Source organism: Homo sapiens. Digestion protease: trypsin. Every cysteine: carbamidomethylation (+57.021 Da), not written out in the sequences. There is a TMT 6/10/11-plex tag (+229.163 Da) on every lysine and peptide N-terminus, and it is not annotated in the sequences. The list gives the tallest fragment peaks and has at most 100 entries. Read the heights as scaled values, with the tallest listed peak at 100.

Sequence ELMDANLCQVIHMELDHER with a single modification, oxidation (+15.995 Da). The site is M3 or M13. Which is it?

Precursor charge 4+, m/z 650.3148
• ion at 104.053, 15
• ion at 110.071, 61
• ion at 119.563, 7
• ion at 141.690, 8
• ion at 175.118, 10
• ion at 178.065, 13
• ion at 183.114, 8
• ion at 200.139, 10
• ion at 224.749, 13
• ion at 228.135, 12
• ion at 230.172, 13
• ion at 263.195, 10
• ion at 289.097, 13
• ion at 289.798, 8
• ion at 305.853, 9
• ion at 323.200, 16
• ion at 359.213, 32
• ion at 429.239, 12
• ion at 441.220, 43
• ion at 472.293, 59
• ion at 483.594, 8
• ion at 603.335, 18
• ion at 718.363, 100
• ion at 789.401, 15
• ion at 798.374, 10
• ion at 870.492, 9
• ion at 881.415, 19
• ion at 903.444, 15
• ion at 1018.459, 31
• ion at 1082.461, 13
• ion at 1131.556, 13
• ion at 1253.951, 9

The location is M13: ELMDANLCQVIHM[+15.9949]ELDHER. Ion(s) b3+ at 603.335, b4+ at 718.363 and b6+ at 903.444: match for M13, no match for M3.

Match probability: 99%
Annotated peaks:
  104.053 M immonium
  110.071 H immonium
  175.118 y1+
  200.139 int. NL-CO
  228.135 int. NL
  230.172 whole tag
  289.097 int. CQ
  359.213 b1+
  441.220 y3+
  472.293 b2+
  603.335 b3+
  718.363 b4+
  789.401 b5+
  798.374 y6+
  881.415 y7-CH4SO+
  903.444 b6+
  1082.461 y8+
  1131.556 y9-CH4SO+